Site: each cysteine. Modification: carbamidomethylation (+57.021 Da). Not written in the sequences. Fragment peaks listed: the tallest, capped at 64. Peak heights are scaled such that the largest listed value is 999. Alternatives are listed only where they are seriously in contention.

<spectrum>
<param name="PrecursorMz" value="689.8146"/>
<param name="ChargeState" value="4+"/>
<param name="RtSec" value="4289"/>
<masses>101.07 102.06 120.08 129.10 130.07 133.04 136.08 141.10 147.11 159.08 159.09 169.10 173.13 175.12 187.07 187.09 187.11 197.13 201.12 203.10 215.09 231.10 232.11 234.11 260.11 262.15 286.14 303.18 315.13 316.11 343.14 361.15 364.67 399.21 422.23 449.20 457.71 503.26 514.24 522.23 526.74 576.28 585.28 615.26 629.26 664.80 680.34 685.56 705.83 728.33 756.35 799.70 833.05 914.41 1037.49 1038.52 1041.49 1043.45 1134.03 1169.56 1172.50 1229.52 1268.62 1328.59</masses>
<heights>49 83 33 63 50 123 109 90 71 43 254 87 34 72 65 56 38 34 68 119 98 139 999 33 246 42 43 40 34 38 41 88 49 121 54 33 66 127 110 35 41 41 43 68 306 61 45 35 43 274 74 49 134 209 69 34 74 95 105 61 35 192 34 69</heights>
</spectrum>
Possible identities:
#1 CVTEGQGDRQPTVVGEEWVDDHSR - firm
PTMs: only the fixed ones
Elemental formula: C113H174N36O43S
Error: +1.3 ppm
Cleavages seen: 16 of 23
Protein: Cornulin (CRNN, Q9UBG3)
Residues: 425-448
Neutral mass: 2755.229 Da
Residues whose order the peaks leave open: C1-V2, G5-Q6, G7-R9, Q10-V13
Ion assignments: 101.07 immonium Q | 102.06 immonium E | 133.04 a1 | 159.08 internal EG-CO | 159.09 immonium W | 173.13 internal VT-CO | 175.12 y1 | 187.07 internal EG | 201.12 internal VT | 203.10 internal TE-CO | 231.10 internal TE | 232.11 a2 | 260.11 b2 | 262.15 y2 | 286.14 internal VGE | 315.13 y5++ | 316.11 internal GEE | 343.14 b3-H2O | 361.15 b3 | 364.67 y6++ | 399.21 y3 | 449.20 y7-NH3++ | 457.71 y7++ | 514.24 y4 | 522.23 y8++ | 585.28 y15+++ | 615.26 y10++ | 629.26 y5 | 664.80 y11++ | 685.56 precursor-NH3++++ | 705.83 b13-H2O++ | 728.33 y6 | 756.35 y20+++ | 833.05 y22+++ | 914.41 y7 | 1041.49 y18++ | 1043.45 y8 | 1134.03 y20++ | 1172.50 y9 | 1229.52 y10 | 1328.59 y11

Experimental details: Species of origin: Homo sapiens. Conditions of this sample: material: saliva; clinical group: healthy; fraction: 1. Digestion of the proteins employed trypsin. Note that fragmentation was by HCD.